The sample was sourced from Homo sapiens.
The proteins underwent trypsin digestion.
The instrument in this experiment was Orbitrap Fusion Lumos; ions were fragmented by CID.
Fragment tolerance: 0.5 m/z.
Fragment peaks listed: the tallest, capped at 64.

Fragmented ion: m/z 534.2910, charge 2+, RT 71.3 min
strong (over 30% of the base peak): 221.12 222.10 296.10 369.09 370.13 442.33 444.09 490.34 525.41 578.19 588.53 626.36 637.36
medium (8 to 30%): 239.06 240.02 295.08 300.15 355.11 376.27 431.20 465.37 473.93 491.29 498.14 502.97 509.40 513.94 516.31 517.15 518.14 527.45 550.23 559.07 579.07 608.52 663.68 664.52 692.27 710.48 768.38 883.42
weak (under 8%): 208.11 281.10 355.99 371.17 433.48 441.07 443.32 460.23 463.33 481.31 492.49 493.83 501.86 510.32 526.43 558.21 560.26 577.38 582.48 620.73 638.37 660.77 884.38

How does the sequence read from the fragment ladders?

The precursor ion (m/z 534.2910, charge 2+) has a neutral mass of 1066.567 Da.

y series, read from the C-terminus, starting from water plus a proton (19.018):
y1 376.27: +357.25 = K(+229.16)
y2 490.34: +114.07 = N
y3 637.36: +147.02 = F
y4 768.38: +131.02 = M
y5 883.42: +115.04 = D
Last y ion to MH+: 184.15 = maybe A + L/I, or P + S; order not shown

b series | from N-terminus | start H+ (1.007):
b(n) 300.15: +299.14 = maybe L/I + W; order not shown
b(n) 431.20: +131.05 = M
b(n) 578.19: +146.99 = F
b(n) 692.27: +114.08 = N
Remaining mass between the last b ion and MH+ - H2O: 357.29 = K(+229.16)

Sequence with mass gaps: <gap 184.15>DMFNK[TMT6plex].

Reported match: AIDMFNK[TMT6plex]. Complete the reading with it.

AI weighs 184.121, for the gap of 184.15.
Calculated mass 1066.568 Da; observed 1066.567 Da.

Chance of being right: 0.98
Peak assignments:
y2: 490.34
parent-H2O^2+: 525.41
y3: 637.36
y5^2+: 442.33
b5: 578.19
y1: 376.27
b3: 300.15
y5: 883.42
a5: 550.23
b4: 431.20
y4: 768.38
b6: 692.27
b5 isotope: 579.07
y2 isotope: 491.29
y3 isotope: 638.37
y5 isotope: 884.38